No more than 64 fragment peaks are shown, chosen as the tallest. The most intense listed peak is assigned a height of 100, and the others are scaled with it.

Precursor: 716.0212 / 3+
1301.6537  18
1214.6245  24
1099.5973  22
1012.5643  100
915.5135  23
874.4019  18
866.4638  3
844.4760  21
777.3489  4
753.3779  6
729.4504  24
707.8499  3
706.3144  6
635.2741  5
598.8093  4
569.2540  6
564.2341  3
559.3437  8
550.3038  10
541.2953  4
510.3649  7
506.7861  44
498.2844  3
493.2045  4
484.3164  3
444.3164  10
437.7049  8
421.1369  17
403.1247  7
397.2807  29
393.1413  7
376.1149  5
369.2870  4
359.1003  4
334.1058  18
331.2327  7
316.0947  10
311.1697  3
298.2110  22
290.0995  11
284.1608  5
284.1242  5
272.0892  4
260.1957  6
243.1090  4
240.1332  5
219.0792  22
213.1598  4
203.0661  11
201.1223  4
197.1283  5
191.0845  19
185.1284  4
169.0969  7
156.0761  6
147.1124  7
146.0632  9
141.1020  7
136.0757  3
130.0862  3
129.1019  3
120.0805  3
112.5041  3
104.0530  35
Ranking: {"VTTLTPVIC(cam)ESAPAAAASYSH": "90%"}
PTMs: carbamidomethylation on C9; Monoisotopic mass: 2145.0412 Da; Mass error: +0.3 ppm; Bond coverage: 9 of 20; Measured neutral mass: 2145.042 Da
Annotation: y1 +H 156.0761 | y2 +S 243.1090 | y4 +SY 493.2045 | y5 +A 564.2341 | y6 +A 635.2741 | y7 +A 706.3144 | y8 +A 777.3489 | y9 +P 874.4019 | y9²⁺ 437.7049 | b2 +VT 201.1223 | b3-H2O 284.1608 | b5-H2O 498.2844 | imm. Y 136.0757

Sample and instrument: enzyme=trypsin. The fragments were produced by HCD.